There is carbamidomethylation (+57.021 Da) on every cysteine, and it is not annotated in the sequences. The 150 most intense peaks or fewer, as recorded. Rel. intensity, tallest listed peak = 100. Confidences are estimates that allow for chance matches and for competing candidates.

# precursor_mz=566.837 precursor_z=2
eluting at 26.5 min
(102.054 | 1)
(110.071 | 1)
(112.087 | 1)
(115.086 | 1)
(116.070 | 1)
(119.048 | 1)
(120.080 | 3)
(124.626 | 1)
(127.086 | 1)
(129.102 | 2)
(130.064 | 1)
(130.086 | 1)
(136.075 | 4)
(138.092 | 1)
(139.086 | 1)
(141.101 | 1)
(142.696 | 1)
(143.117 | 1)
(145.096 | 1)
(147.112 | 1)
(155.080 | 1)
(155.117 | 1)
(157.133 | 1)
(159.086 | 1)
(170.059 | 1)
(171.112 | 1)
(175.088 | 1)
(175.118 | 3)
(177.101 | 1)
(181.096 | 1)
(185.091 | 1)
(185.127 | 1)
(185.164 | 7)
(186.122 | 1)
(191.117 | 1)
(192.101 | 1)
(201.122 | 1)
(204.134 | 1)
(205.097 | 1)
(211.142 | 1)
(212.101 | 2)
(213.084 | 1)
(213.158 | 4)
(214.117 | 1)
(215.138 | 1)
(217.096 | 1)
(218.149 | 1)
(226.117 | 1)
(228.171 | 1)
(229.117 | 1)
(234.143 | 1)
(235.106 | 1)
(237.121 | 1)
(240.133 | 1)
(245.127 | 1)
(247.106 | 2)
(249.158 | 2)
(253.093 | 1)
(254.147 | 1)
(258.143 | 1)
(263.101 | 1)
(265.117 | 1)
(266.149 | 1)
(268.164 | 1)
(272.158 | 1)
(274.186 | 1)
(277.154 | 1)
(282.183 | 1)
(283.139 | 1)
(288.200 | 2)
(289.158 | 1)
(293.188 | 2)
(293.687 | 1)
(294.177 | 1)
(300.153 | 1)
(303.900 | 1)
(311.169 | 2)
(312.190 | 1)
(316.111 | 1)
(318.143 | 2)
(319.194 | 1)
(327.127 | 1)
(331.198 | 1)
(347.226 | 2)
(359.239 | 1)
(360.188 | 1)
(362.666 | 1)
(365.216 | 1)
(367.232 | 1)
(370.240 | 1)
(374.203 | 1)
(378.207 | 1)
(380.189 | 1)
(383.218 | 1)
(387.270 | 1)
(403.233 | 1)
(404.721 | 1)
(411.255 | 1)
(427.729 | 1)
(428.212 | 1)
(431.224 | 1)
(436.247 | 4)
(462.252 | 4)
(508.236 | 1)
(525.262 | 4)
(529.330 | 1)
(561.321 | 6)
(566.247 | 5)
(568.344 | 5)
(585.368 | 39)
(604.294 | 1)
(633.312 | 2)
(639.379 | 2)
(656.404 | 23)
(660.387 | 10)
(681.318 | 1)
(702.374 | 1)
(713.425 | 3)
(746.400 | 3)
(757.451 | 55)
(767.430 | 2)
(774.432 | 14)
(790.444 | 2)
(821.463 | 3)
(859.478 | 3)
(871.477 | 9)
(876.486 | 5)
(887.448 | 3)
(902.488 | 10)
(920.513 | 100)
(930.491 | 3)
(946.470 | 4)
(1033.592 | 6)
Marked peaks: 112.087: immonium R-NH3, 136.075: immonium Y, 175.118: y1, 185.164: a2, 213.158: b2, 215.138: internal-TL, 237.121: internal-YT-CO, 247.106: internal-YT-H2O, 249.158: internal-LY-CO, 265.117: internal-YT, 274.186: y2, 277.154: internal-LY, 293.188: y5²⁺, 293.687: y5²⁺ 13C, 294.177: internal-PTL-H2O, 312.190: internal-PTL, 370.240: y3-NH3, 387.270: y3, 411.255: internal-PTLV, 585.368: y5, 639.379: y6-NH3, 656.404: y6, 746.400: b7, 757.451: y7, 859.478: b8, 920.513: y8, 1033.592: y9
Candidates, best first:
1) VLYTAPTLVR [0.99]
Mods: none | Elemental formula: C53H89N13O14 | Calculated mass: 1131.6652 Da | Explained intensity: 64% | Cleavages seen: 8 of 9 | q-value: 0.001 | Protein match: Acetyl-coenzyme A synthetase (PPAR00522_LOCUS11893, A0A6U0VSC6) | Residues: 373-382 | Precursor neutral mass: 1131.659 Da | Order not shown by the fragments: P6-T7

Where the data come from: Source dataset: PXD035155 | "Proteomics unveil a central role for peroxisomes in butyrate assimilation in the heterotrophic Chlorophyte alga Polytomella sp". Source species: Polytomella sp. SAG 198.80. The protease here was trypsin. Instrument of acquisition: Q Exactive HF.